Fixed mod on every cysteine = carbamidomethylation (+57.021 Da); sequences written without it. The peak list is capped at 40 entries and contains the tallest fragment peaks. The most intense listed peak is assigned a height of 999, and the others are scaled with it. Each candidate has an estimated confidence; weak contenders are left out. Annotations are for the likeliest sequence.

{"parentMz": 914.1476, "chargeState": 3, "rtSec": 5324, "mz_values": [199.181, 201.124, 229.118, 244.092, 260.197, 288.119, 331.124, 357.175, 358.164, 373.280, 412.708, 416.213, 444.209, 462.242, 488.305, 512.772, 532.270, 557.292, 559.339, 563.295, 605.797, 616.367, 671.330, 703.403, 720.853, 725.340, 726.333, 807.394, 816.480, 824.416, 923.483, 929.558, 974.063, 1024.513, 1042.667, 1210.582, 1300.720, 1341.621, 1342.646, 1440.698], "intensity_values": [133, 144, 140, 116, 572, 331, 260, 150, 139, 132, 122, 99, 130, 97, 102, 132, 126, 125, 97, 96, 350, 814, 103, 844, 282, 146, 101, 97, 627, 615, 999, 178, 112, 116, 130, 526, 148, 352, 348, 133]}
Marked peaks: 260.197 -> y2 | 373.280 -> y3 | 488.305 -> y4 | 559.339 -> y5 | 616.367 -> y6 | 703.403 -> y7 | 816.480 -> y8 | 929.558 -> y9 | 1042.667 -> y10 | 1300.720 -> y12 | 725.340 -> b7 | 824.416 -> b8 | 412.708 -> b8 2+ | 923.483 -> b9 | 462.242 -> b9 2+ | 1024.513 -> b10 | 512.772 -> b10 2+ | 1210.582 -> b12 | 605.797 -> b12 2+ | 1341.621 -> b13 | 671.330 -> b13 2+ | 1440.698 -> b14 | 720.853 -> b14 2+ | 807.394 -> b8-NH3 | 532.270 -> b11-H2O 2+ | 201.124 -> int(VT) | 229.118 -> int(VE) | 244.092 -> int(GAD) | 288.119 -> int(TGE) | 331.124 -> int(SGAD) | 357.175 -> int(GADI)
Match: HTIMAGNVVTGEMVEELLLSGADIIK (prob. 99%)
Mods: none | Monoisotopic mass: 2739.4187 Da | Matched intensity: 88% | Bond coverage: 16 of 25 | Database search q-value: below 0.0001

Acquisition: Derived from Dreissena polymorpha. The proteins were cleaved with trypsin. Instrument: Q Exactive HF.